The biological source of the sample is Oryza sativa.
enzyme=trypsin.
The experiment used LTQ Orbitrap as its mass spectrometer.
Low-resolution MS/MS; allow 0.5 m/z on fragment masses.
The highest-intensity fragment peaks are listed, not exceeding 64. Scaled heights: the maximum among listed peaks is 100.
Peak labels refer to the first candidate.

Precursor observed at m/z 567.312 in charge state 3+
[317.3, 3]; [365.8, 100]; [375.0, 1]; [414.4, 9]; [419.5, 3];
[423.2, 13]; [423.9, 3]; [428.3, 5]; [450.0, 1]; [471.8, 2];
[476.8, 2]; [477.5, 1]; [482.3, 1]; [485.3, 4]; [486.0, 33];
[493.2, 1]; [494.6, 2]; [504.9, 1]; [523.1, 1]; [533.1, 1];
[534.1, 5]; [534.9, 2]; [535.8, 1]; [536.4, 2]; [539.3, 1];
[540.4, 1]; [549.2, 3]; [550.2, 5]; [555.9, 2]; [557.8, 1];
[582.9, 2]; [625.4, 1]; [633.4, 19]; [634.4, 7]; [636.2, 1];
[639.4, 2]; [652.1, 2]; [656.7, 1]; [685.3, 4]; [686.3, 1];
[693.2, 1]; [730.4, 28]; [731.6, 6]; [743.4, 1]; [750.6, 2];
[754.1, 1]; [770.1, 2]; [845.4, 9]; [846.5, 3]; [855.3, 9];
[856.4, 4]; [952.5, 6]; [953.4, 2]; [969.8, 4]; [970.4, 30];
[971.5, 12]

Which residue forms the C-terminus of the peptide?
Arginine, symbol R.

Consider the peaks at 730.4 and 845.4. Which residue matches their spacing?
A residue mass of 115.0, that of aspartate (D), matches the observed gap of 115.0.

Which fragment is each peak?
{"423.2": "y3", "536.4": "y4", "633.4": "y5", "317.3": "y5²⁺", "730.4": "y6", "365.8": "y6²⁺", "845.4": "y7", "750.6": "y13²⁺", "685.3": "b6", "855.3": "b8", "428.3": "b8²⁺", "970.4": "b9", "486.0": "b9²⁺", "534.1": "b10²⁺", "639.4": "b12²⁺", "414.4": "y7-H2O²⁺", "952.5": "b9-H2O", "634.4": "y5 iso1", "686.3": "b6 iso1", "731.6": "y6 iso1", "846.5": "y7 iso1", "856.4": "b8 iso1", "953.4": "b9-H2O iso1", "971.5": "b9 iso1"}

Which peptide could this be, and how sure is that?
SLSHLFGLDPPLFTR
Reliability: very strong, 99%
Next best: none